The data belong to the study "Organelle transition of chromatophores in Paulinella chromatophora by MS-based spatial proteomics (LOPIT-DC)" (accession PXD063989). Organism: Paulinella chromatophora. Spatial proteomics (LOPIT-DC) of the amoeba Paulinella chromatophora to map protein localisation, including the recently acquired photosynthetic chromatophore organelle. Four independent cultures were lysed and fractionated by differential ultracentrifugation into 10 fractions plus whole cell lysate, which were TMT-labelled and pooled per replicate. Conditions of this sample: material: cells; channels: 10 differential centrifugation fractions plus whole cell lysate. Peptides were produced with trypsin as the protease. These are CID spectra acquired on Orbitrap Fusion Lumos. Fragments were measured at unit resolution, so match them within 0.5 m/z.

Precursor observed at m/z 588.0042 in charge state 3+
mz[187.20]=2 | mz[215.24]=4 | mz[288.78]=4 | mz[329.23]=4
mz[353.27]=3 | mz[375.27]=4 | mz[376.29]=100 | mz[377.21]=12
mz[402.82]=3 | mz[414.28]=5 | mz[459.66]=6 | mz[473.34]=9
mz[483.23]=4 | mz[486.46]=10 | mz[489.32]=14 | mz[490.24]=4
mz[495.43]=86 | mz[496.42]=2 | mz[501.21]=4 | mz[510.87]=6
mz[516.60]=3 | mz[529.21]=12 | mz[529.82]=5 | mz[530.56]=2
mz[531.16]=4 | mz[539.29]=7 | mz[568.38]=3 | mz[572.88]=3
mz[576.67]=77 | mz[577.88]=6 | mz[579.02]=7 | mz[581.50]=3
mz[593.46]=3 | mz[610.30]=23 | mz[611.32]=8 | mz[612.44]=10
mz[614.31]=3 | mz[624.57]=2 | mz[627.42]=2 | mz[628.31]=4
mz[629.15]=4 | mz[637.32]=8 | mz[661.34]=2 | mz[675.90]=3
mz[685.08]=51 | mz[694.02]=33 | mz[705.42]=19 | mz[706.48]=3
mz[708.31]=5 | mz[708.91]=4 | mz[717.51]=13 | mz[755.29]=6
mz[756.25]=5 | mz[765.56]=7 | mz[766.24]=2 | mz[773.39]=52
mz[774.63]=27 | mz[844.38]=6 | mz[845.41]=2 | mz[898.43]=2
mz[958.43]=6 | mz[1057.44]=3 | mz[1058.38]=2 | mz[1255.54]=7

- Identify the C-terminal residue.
  Residue: lysine (K).

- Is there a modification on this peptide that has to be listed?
  Yes. Modification list: a TMT 6/10/11-plex tag on K14.

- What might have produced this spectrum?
  1. TLNPLAYANVESIK(+229.16)	99%

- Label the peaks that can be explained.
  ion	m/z
y1	376.29
y7(2+)	495.43
y8(2+)	576.67
b7	773.39
b13-18(2+)	685.08
b13(2+)	694.02
b6	610.30
y4	705.42
y2	489.32
y11(2+)	717.51
y1+i	377.21
b10(2+)	529.21
y7-18(2+)	486.46
y9(2+)	612.44
b12(2+)	637.32
b6+i	611.32
b5	539.29
b8	844.38
b9	958.43
y2+i	490.24
b12-18(2+)	628.31
b3	329.23
y3(2+)	288.78
b2	215.24
y4+i	706.48
y4(2+)	353.27
y5(2+)	402.82
a2	187.20
b8+i	845.41

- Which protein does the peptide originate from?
  Phycobiliprotein ApcE (apcE, B1X3X8), residues 691 to 704.

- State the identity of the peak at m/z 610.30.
  Peak at m/z 610.30, assigned b6: the first 6 residues (TLNPLA), charge 1+.

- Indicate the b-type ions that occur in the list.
  b2, b3, b5, b6, b7, b8, b9, b10, b12 and b13.

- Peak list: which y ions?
  y1, y2, y3, y4, y5, y7, y8, y9 and y11.